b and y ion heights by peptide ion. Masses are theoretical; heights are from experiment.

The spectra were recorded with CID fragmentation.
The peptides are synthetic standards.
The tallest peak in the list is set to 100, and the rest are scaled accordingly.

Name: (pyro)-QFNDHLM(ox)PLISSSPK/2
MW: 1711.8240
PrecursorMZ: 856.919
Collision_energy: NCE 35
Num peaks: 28
244.166 3 y_2
331.198 4 y_3
366.219 1 y_7++
373.151 1 b_3
418.230 3 y_4
488.178 2 b_4
505.262 31 y_5
604.792 2 b_10++
613.334 13 y_11++
618.346 9 y_6
625.237 52 b_5
670.848 3 y_12++
727.869 4 y_13++
731.430 2 y_7
738.321 49 b_6
783.867 2 b_14++
801.403 4 y_14++
828.483 100 y_8
885.356 58 b_7
975.518 39 y_9
982.409 1 b_8
1088.602 22 y_10
1095.493 8 b_9
1208.577 26 b_10
1225.661 2 y_11
1295.609 2 b_11
1382.641 1 b_12
1469.673 5 b_13

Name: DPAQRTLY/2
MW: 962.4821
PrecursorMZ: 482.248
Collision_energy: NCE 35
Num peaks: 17
182.081 57 y_1
213.087 12 b_2
284.124 24 b_3
284.646 3 b_5++
295.165 15 y_2
335.169 10 b_6++
376.208 24 y_6++
391.711 85 b_7++
396.213 6 y_3
412.183 20 b_4
424.735 45 y_7++
552.314 34 y_4
568.284 14 b_5
669.331 20 b_6
680.373 43 y_5
751.410 27 y_6
782.416 100 b_7

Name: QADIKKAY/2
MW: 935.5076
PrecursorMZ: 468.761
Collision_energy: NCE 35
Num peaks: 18
182.081 40 y_1
200.103 7 b_2
253.118 28 y_2
311.700 20 y_5++
315.130 3 b_3
342.706 3 b_6++
369.213 67 y_6++
378.224 100 b_7++
381.213 21 y_3
404.732 11 y_7++
428.214 6 b_4
509.308 10 y_4
556.309 19 b_5
622.392 11 y_5
684.404 20 b_6
737.419 17 y_6
755.441 14 b_7
808.456 3 y_7

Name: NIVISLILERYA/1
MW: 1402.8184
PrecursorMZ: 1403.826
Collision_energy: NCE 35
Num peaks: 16
409.219 17 y_3
527.319 5 b_5
538.262 6 y_4
640.403 15 b_6
651.346 6 y_5
753.487 21 b_7
764.430 9 y_6
866.571 6 b_8
877.514 11 y_7
964.546 5 y_8
995.614 11 b_9
1077.630 11 y_9
1151.715 100 b_10
1176.699 6 y_10
1289.783 7 y_11
1314.778 60 b_11

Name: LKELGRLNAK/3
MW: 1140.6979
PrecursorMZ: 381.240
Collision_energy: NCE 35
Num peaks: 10
147.113 2 y_1
242.186 4 b_2
329.703 2 y_6++
371.229 2 b_3
386.245 4 y_7++
450.767 100 y_8++
462.785 1 b_8++
484.313 2 b_4
498.303 5 b_9++
514.814 36 y_9++

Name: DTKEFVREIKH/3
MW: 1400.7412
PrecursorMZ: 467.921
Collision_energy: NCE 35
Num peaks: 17
156.077 46 y_1
173.092 13 b_3++
217.082 3 b_2
284.172 3 y_2
345.177 8 b_3
391.238 3 y_6++
397.256 5 y_3
438.732 5 b_7++
474.219 5 b_4
503.254 5 b_8++
529.293 21 y_8++
559.796 15 b_9++
593.341 41 y_9++
623.843 100 b_10++
643.864 92 y_10++
720.356 3 b_6
1118.584 13 b_9